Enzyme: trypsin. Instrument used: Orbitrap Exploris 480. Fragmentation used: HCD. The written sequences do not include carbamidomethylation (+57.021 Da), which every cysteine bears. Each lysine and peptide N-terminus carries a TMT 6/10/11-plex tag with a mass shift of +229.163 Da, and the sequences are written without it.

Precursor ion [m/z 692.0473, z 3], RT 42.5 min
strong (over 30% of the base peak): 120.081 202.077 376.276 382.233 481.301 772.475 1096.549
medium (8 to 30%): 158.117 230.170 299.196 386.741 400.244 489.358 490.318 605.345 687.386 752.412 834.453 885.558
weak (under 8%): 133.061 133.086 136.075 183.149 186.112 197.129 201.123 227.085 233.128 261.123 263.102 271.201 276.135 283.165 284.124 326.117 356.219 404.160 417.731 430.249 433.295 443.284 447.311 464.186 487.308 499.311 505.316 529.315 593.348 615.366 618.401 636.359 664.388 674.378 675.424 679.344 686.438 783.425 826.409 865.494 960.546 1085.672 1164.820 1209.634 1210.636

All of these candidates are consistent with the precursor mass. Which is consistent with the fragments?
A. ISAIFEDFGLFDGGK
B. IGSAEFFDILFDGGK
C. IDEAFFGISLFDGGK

B, IGSAEFFDILFDGGK. Matching the b and y ions to the spectrum gives 7 for A, 11 for B and 7 for C.

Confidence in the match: high
Peak assignments: {"120.08": "Imm-F", "376.28": "y1", "1096.55": "b8", "490.32": "y3", "230.17": "whole tag", "687.39": "b5", "605.35": "y4", "752.41": "y5", "834.45": "b6", "433.30": "y2", "1210.64": "b9 13C", "865.49": "y6", "1209.63": "b9", "487.31": "b3"}